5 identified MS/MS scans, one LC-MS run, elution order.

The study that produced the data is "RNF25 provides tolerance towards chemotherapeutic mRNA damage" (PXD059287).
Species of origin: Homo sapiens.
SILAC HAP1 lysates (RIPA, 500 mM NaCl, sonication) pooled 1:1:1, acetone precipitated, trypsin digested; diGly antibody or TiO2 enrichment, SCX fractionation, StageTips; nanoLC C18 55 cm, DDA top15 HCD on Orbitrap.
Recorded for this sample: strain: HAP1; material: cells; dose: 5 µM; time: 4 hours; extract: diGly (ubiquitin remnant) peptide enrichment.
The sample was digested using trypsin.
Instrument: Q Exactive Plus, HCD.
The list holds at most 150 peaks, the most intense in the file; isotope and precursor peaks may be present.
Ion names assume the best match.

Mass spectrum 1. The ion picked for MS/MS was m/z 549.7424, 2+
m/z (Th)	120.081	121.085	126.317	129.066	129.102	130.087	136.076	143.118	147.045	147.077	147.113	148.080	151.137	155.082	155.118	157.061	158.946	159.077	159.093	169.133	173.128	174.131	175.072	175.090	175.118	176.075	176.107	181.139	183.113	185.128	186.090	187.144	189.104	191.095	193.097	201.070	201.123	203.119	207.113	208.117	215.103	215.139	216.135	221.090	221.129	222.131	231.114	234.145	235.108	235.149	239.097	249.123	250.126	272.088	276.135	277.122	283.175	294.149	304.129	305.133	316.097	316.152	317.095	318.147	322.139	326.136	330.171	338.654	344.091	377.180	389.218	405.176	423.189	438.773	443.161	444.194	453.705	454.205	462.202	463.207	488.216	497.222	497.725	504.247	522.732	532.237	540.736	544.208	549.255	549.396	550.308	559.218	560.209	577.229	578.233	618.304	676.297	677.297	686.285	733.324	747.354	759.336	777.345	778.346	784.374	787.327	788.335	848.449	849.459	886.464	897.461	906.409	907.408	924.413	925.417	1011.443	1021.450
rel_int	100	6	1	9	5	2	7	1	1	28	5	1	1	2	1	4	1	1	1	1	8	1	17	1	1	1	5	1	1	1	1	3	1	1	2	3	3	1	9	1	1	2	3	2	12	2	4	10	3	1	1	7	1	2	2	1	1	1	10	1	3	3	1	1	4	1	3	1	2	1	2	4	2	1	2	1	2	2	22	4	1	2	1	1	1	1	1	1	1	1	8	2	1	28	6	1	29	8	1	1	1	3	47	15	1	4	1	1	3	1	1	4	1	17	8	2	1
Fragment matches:
y_1 +K	147.113
y_2 +S	234.145
y_3 +C[+125.0477]	462.202
y_4 +D	577.229
y_5 +V	676.297
y_5++	338.654
y_6 +T	777.345
y_7 +F	924.413
y_8 +S	1011.443
b_2 +SS	175.072
b_3 +F	322.139
b_4 +T	423.189
y_1-H2O	129.102
y_1-NH3	130.087
y_2-H2O	216.135
y_3-H2O	444.194
y_4-H2O	559.218
y_6-H2O	759.336
y_7-H2O	906.409
y_7-H2O++	453.705
y_8-H2O++	497.222
b_2-H2O	157.061
b_3-H2O	304.129
b_4-H2O	405.176
b_5-H2O	504.247
a_2	147.077
p-H2O++	540.736
internal-TV-CO	173.128
internal-TV-H2O	183.113
internal-TV	201.123
internal-SF-CO	207.113
internal-VD	215.103
internal-FT-CO	221.129
internal-FT-H2O	231.114
internal-SF	235.108
internal-FT	249.123
internal-C[+125.0477]S	316.097
internal-TVD	316.152
internal-DC[+125.0477]	344.091
internal-VDC[+125.0477]	443.161
internal-TVDC[+125.0477]	544.208
F immonium	120.081
F immonium M+1	121.085
a_2 M+1	148.080
internal-TV-CO M+1	174.131
b_2 M+1	176.075
internal-SF-CO M+1	208.117
internal-FT-CO M+1	222.131
y_2 M+1	235.149
internal-FT M+1	250.126
b_3-H2O M+1	305.133
y_7-H2O++ M+1	454.205
y_3 M+1	463.207
y_8-H2O++ M+1	497.725
y_4 M+1	578.233
y_5 M+1	677.297
y_6 M+1	778.346
y_7-H2O M+1	907.408
y_7 M+1	925.417
Suggested sequence: SSFTVDC[+125.0477]SK, 90%
Protein match: Filamin-A (FLNA, P21333) | Species: Homo sapiens

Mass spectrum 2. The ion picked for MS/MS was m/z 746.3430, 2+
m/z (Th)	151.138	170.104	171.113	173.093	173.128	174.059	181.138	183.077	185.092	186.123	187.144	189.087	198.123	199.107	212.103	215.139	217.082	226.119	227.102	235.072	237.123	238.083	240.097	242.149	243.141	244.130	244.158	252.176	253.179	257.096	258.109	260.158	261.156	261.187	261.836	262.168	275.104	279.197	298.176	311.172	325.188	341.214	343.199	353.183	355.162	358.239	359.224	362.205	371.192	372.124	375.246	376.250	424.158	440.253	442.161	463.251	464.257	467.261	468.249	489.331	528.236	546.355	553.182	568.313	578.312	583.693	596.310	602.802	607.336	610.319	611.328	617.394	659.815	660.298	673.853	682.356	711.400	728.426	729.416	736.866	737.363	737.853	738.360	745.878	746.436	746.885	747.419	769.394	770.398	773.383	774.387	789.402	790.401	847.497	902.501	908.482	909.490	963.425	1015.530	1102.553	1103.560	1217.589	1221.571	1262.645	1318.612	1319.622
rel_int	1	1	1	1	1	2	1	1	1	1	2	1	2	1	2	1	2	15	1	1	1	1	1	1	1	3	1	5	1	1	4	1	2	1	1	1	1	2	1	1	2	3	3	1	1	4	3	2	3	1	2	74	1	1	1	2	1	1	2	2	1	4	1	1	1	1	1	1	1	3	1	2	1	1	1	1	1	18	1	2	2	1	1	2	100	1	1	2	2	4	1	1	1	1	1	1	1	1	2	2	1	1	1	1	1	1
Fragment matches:
y_2 +NK	261.156
y_3 +T	362.205
y_4 +T	463.251
y_5 +F	610.319
y_6 +Y	773.383
y_7 +K(+114.04)	1015.530
y_8 +S	1102.553
y_9 +D	1217.589
y_10 +T	1318.612
y_10++	659.815
b_1 +(+42.01)-M	174.059
b_2 +T	275.104
y_2-NH3	244.130
b_2-H2O	257.096
b_3-H2O	372.124
y_4 M+1	464.257
y_5 M+1	611.328
y_6 M+1	774.387
y_8 M+1	1103.560
y_10 M+1	1319.622
Suggested sequence: (+42.01)-MTDSK(+114.04)YFTTNK, 90%
Explained intensity: 9% | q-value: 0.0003 | Protein match: AP-2 complex subunit beta (AP2B1, P63010) | Species: Homo sapiens | Order not shown by the fragments: N10-K11

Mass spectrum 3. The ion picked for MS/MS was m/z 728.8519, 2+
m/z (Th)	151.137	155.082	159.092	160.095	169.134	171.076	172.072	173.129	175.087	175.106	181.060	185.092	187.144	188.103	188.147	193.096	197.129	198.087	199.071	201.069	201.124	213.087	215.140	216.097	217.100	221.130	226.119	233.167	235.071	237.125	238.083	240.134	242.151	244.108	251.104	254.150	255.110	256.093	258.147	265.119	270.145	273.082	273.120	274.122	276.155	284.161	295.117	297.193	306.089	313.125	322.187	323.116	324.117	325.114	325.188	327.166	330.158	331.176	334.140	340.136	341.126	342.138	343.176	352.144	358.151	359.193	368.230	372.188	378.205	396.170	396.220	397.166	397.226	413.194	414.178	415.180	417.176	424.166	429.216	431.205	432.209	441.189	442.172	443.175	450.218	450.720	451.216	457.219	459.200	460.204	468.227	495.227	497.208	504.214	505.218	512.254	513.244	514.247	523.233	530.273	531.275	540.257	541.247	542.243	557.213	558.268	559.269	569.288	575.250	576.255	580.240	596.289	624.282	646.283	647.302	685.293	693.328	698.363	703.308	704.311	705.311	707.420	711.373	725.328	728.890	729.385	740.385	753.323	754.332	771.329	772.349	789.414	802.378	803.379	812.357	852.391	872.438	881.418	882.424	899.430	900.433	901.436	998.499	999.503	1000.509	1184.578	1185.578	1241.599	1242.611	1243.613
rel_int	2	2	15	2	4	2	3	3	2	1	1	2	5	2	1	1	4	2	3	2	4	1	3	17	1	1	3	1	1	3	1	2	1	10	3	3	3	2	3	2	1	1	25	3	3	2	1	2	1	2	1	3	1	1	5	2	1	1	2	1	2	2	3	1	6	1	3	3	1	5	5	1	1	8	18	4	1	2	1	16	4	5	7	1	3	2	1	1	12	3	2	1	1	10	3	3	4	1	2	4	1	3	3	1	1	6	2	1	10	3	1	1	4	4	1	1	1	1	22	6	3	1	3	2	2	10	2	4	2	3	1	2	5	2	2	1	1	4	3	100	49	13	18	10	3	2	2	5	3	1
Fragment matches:
y_2 +EK	276.155
y_3 +C[+125.0477]	504.214
y_4 +A	575.250
y_5 +A	646.283
y_6 +G	703.308
y_7 +V	802.378
y_8 +P	899.430
y_8++	450.218
y_9 +V	998.499
y_10 +W	1184.578
y_11 +G	1241.599
b_2 +TN	216.097
b_3 +G	273.120
b_4 +W	459.200
b_5 +V	558.268
y_2-H2O	258.147
y_6-H2O	685.293
y_8-H2O	881.418
b_2-H2O	198.087
b_2-NH3	199.071
b_3-H2O	255.110
b_3-NH3	256.093
b_4-H2O	441.189
b_4-NH3	442.172
b_5-H2O	540.257
b_5-NH3	541.247
a_2	188.103
a_4	431.205
a_5	530.273
internal-VP-CO	169.134
internal-NG	172.072
internal-VP	197.129
internal-GW	244.108
internal-PVG	254.150
internal-PVGA	325.188
internal-GWV	343.176
internal-NGW	358.151
internal-NGWV	457.219
internal-PVGAAC[+125.0477]	624.282
W immonium	159.092
W immonium M+1	160.095
b_2 M+1	217.100
b_3 M+1	274.122
a_4 M+1	432.209
b_4-NH3 M+1	443.175
y_8++ M+1	450.720
b_4 M+1	460.204
y_3 M+1	505.218
a_5 M+1	531.275
b_5 M+1	559.269
y_4 M+1	576.255
y_6 M+1	704.311
y_6 M+2	705.311
y_7 M+1	803.379
y_8-H2O M+1	882.424
y_8 M+1	900.433
y_8 M+2	901.436
y_9 M+1	999.503
y_9 M+2	1000.509
y_10 M+1	1185.578
y_11 M+1	1242.611
y_11 M+2	1243.613
Suggested sequence: TNGWVPVGAAC[+125.0477]EK, 90%
Protein match: Bromo adjacent homology domain-containing 1 protein (BAHD1, Q8TBE0) | Species: Homo sapiens

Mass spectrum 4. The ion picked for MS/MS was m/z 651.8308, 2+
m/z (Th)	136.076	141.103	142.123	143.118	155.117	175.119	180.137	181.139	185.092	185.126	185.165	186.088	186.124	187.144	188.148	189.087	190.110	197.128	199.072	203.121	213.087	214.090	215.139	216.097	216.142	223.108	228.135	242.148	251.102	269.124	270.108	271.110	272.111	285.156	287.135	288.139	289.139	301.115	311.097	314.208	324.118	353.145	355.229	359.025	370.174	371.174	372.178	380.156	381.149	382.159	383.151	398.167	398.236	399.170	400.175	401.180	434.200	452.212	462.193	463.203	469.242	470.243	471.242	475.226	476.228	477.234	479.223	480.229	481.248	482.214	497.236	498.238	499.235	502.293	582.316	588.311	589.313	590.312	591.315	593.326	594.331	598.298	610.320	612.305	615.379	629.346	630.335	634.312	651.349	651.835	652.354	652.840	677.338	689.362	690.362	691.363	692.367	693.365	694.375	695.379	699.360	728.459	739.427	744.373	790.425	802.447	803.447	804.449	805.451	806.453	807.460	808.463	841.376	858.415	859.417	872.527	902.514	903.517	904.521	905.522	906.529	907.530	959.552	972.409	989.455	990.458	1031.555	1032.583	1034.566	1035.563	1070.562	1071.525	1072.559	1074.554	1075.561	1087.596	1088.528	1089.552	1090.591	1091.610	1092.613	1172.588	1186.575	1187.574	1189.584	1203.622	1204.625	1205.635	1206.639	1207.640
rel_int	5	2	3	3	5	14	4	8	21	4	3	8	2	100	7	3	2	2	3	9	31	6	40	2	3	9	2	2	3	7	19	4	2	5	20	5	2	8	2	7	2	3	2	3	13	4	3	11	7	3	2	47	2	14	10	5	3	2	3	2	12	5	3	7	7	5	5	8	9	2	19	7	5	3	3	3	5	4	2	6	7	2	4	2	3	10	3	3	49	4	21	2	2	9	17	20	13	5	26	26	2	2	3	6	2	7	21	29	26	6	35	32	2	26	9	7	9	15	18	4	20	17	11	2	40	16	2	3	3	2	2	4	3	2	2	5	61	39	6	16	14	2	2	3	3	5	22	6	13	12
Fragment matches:
y_1 +R	175.119
y_4 +C[+125.0477]II	629.346
y_5 +D	744.373
y_6 +N	858.415
y_7 +M	989.455
y_8 +V	1088.528
b_2 +TI	215.139
b_3 +V	314.208
b_2-H2O	197.128
a_2	187.144
p++	651.835
a_2 M+1	188.148
b_2 M+1	216.142
y_6 M+1	859.417
y_7 M+1	990.458
Suggested sequence: TIVMNDC[+125.0477]IIR, 90%
Protein match: Dynactin subunit 5 (DCTN5, Q9BTE1) | Species: Homo sapiens

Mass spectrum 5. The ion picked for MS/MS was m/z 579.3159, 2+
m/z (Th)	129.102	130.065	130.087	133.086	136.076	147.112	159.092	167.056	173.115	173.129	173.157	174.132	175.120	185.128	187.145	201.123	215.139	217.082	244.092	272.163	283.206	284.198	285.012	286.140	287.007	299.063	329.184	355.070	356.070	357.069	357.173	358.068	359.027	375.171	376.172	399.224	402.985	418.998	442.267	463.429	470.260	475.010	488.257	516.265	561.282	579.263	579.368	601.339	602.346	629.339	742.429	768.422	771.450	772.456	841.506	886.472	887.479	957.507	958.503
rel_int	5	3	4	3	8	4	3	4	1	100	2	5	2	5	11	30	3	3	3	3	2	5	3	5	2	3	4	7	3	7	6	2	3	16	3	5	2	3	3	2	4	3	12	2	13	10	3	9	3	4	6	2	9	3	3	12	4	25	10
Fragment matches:
y_1 +K	147.112
y_2 +C[+125.0477]	375.171
y_3 +L	488.257
y_4 +L	601.339
y_6 +GI	771.450
y_7 +D	886.472
y_8 +A	957.507
b_2 +SL	201.123
b_3 +A	272.163
y_1-H2O	129.102
y_1-NH3	130.087
y_8-H2O++	470.260
a_2	173.129
internal-LA	185.128
internal-ADG	244.092
internal-GIL	284.198
internal-DGI	286.140
internal-DGIL	399.224
a_2 M+1	174.132
y_2 M+1	376.172
y_4 M+1	602.346
y_6 M+1	772.456
y_7 M+1	887.479
y_8 M+1	958.503
Suggested sequence: SLADGILLC[+125.0477]K, 90%
Protein match: Plastin-1 (PLS1, Q14651) | Species: Homo sapiens